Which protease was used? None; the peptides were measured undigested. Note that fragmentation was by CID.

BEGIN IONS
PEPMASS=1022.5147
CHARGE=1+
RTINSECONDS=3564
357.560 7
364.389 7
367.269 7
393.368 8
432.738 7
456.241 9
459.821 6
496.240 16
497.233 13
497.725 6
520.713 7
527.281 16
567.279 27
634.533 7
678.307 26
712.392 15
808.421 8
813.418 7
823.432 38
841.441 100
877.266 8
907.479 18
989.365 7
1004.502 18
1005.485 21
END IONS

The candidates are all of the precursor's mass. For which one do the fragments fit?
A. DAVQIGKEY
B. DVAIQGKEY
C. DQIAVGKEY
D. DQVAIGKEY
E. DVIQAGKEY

E - DVIQAGKEY.

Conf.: confident, 99%
Fragment ions:
456.241,b4
496.240,y4
527.281,b5
567.279,y5
678.307,y6-NH3
712.392,b7
808.421,y7
823.432,b8-H2O
841.441,b8
907.479,y8
1004.502,precursor-H2O
1005.485,precursor-NH3